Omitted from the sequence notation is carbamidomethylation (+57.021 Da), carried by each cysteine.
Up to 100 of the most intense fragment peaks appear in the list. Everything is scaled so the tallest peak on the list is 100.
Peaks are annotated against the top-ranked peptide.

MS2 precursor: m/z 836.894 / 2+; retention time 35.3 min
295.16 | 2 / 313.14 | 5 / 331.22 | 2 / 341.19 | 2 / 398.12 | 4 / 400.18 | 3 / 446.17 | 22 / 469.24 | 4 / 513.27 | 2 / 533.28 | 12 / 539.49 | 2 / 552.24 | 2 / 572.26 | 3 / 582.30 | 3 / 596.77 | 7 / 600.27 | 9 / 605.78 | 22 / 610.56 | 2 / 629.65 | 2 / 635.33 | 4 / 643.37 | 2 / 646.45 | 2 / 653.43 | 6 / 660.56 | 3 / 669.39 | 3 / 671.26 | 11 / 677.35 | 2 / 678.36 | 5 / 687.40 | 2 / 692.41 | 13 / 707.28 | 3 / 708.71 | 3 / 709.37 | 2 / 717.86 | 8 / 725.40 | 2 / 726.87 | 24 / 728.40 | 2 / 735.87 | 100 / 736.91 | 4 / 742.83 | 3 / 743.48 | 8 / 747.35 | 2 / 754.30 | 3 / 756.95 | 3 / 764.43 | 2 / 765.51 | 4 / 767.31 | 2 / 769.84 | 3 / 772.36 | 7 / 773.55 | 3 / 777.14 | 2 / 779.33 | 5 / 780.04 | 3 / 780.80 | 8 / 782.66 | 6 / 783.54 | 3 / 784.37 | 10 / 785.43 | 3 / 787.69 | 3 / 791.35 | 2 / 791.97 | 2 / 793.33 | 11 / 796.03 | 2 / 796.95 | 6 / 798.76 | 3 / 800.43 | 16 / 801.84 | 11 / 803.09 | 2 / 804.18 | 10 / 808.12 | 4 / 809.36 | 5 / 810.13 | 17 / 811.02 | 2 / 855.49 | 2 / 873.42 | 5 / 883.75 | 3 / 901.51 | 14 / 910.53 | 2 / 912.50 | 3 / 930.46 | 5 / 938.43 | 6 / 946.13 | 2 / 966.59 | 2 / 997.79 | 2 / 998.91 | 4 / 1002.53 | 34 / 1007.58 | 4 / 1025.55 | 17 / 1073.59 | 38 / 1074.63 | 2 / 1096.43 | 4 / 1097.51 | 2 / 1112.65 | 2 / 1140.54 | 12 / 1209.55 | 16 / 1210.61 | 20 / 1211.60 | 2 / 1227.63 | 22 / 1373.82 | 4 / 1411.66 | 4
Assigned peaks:
mz,ion
446.17,y4
533.28,y5
646.45,y6
743.48,y7
800.43,y8
901.51,y9
1002.53,y10
1073.59,y11
1210.61,y12
1373.82,y13
687.40,y13++
735.87,y14++
793.33,y15++
600.27,b5
671.26,b6
772.36,b7
873.42,b8
930.46,b9
1140.54,b11
1227.63,b12
1411.66,b14
331.22,y3-H2O
725.40,y7-H2O
726.87,y14-H2O++
784.37,y15-H2O++
582.30,b5-H2O
653.43,b6-H2O
754.30,b7-H2O
912.50,b9-H2O
1209.55,b12-H2O
572.26,a5
643.37,a6
773.55,b7 isotope
1074.63,y11 isotope
1211.60,y12 isotope
Match: SDPYHATTGPLSPSKD
Assignment confidence: confident
Alternatives: none in contention
Modified residues: none
Share of listed intensity explained: 61%
Cleavages seen: 13 of 15
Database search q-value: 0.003

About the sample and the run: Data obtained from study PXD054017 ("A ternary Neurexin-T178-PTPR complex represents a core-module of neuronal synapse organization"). Species in the dataset: Mus musculus and Rattus norvegicus. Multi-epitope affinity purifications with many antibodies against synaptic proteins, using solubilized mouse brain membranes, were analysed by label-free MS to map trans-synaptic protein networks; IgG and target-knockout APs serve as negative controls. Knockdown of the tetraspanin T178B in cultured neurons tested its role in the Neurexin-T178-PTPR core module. Brain or neuron membrane fractions solubilized in CL-91, affinity-purified, run briefly on SDS-PAGE, lanes cut in two sections, in-gel trypsin digest; nanoLC C18, acetic acid/acetonitrile gradient, Orbitrap Elite (CID top10) or Q Exactive HF-X (HCD top25), positive mode. Recorded for this sample: material: brain membrane fraction; treatment: affinity purification with anti-NXPH3; method: Orbitrap Elite, CID top10. The peptides come from proteins digested with trypsin. Tandem mass spectra were obtained by CID. Fragments were measured at unit resolution, so match them within 0.5 m/z.